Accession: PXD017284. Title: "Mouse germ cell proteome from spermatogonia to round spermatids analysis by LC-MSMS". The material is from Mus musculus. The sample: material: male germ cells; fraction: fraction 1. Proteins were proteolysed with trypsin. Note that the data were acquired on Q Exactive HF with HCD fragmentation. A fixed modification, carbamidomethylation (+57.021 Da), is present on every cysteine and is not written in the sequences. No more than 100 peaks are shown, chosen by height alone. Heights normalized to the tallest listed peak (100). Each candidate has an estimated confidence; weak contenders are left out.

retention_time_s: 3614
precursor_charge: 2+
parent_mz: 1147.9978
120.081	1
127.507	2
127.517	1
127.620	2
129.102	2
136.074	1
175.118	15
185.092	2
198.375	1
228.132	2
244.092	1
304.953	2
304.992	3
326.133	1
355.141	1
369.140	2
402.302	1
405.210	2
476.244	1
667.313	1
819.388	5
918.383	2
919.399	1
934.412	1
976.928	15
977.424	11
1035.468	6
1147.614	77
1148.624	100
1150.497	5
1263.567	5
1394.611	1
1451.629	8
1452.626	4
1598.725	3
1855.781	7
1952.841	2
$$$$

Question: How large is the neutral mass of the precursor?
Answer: Multiplying (m/z − 1.00728) by 2 gives a neutral mass of 2293.981 Da.

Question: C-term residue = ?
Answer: Arginine (R)

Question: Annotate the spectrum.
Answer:
175.118 → y1 +R
405.210 → y3 +TE
476.244 → y4 +A
819.388 → y7 +QSQ
934.412 → y8 +D
1035.468 → y9 +T
1150.497 → y10 +D
1263.567 → y11 +L
1394.611 → y12 +M
1451.629 → y13 +G
1598.725 → y14 +F
1855.781 → y16 +PC
1952.841 → y17 +P
976.928 → y17²⁺
228.132 → b2 +VQ
919.399 → y16-H2O²⁺
326.133 → b3-NH3
244.092 → int(QD)
355.141 → int(PPC)
120.081 → immonium F
977.424 → y17²⁺ isotope
1452.626 → y13 isotope

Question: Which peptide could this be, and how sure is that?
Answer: VQDPPCFGMLDTDQSQATER
Estimated confidence: 99%
Also possible: n/a

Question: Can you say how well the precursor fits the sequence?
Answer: We calculate m/z 1148.0044, so the error is -5.8 ppm.

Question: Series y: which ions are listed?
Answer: y1, y3, y4, y7, y8, y9, y10, y11, y12, y13, y14, y16 and y17.

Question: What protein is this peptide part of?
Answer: Spermatogenesis- and oogenesis-specific basic helix-loop-helix-containing protein 1 (Sohlh1, Q6IUP1), residues 159 to 178.